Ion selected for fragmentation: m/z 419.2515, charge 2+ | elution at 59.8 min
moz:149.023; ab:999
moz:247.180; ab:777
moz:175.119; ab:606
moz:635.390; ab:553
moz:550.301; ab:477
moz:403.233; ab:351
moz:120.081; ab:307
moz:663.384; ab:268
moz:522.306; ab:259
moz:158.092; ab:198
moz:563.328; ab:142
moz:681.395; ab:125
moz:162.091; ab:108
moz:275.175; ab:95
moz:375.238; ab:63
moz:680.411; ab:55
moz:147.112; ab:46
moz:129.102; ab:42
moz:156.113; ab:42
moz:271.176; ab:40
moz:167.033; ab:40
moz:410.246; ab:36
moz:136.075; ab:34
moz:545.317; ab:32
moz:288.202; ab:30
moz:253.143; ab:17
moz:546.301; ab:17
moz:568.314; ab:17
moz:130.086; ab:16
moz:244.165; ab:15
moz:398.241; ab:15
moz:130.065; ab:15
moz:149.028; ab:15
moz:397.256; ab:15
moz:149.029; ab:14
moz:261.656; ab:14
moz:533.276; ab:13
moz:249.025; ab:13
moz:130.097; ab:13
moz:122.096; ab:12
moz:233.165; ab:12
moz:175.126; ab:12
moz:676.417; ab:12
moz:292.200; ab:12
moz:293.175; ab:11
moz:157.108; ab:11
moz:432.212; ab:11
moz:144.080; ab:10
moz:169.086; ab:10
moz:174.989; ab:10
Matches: {"ALFAFIR": "30%", "something unlisted": "70%"}
Fragment matches: 120.081 [imm(F)] | 157.108 [y1-H2O] | 158.092 [y1-NH3] | 175.119 [y1] | 271.176 [y2-NH3] | 288.202 [y2] | 375.238 [a4] | 403.233 [b4] | 410.246 [p-H2O(2+)] | 522.306 [a5] | 550.301 [b5] | 635.390 [a6] | 663.384 [b6]

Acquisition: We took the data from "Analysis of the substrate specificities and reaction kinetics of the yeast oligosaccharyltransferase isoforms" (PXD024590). Derived from Saccharomyces cerevisiae. Experimental condition: strain: BY4742 derivative; material: purified oligosaccharyltransferase complex; genotype: OST3 complex only (ost6 deletion, OST3 overexpression, OST4-1D4 tag); extract: tryptic peptides, EndoH deglycosylated. Cleavage enzyme: trypsin. Instrument used: Q Exactive. Fragmentation used: HCD.